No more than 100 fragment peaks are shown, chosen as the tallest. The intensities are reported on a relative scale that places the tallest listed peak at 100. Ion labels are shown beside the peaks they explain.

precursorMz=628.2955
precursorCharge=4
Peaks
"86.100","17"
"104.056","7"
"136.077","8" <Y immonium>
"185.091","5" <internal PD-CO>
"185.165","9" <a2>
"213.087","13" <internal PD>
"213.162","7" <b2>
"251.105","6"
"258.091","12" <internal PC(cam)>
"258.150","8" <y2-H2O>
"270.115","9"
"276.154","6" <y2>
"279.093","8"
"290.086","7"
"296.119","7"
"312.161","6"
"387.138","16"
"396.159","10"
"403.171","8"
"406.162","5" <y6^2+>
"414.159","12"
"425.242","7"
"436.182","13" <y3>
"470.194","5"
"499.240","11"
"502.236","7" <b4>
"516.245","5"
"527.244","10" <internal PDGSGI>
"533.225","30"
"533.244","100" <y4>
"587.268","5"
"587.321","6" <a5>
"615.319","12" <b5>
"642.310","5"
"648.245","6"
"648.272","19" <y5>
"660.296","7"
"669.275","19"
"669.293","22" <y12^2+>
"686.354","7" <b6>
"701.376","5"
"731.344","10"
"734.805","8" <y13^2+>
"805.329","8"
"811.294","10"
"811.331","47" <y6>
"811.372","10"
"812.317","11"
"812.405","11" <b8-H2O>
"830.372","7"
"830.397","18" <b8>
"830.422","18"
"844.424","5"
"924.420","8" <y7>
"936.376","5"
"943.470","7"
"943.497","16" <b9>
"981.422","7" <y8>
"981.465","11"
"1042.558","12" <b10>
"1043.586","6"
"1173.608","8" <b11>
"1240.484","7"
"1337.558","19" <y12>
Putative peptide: VLEC(cam)LASGIVMPDGSGIYDPC(cam)EK (firm, 99%)
PTMs: carbamidomethylation on C4 and carbamidomethylation on C21; Calculated monoisotopic mass: 2509.1539 Da; Precursor error: -0.4 ppm; Intensity explained: 56%; Bonds covered: 15 of 22; Protein's organism: Homo sapiens; Observed mass: 2509.153 Da

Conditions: organism=Homo sapiens. Tryptic peptides from 4 µg cell lysate, injected onto 2 m monolithic silica C18 capillary column (100 µm i.d.), 8 h gradient at 500 nL/min, TripleTOF 5600. Protease used: trypsin. MS/MS acquired on TripleTOF 5600.